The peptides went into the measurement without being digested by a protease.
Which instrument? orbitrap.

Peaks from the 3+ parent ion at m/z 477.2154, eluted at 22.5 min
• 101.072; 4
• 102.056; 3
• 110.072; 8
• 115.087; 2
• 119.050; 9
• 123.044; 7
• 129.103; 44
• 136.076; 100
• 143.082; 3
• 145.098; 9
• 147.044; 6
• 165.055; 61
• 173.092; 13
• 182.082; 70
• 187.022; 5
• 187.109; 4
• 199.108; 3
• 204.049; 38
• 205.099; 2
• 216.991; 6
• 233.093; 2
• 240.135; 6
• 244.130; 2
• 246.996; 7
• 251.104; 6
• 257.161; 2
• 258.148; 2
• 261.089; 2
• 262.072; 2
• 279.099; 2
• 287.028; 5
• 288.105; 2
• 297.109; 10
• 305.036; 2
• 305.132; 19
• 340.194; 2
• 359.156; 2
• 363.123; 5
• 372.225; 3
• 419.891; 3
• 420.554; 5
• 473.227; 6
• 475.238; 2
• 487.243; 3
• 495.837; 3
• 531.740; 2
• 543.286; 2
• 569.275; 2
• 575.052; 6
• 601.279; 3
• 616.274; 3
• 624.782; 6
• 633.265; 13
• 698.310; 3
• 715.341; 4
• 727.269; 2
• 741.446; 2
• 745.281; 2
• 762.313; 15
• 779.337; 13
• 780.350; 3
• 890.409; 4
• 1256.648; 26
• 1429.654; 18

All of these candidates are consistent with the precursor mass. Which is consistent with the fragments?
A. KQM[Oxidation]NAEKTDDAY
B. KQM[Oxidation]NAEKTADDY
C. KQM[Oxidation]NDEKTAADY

The answer is C. Compare the matched b and y ions: 4 for A, 4 for B and 7 for C.

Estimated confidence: confident
Explained peaks:
* 182.082 = y1
* 297.109 = y2
* 257.161 = b2
* 633.265 = b5
* 762.313 = b6
* 890.409 = b7
* 624.782 = b11^2
* 279.099 = y2-H2O
* 780.350 = y7-NH3
* 240.135 = b2-NH3
* 698.310 = b6-CH4SO
* 745.281 = b6-NH3
* 616.274 = b11-NH3^2
* 244.130 = int TAA
* 359.156 = int TAAD
* 372.225 = int KTAA
* 101.072 = immonium Q
* 102.056 = immonium E
* 136.076 = immonium Y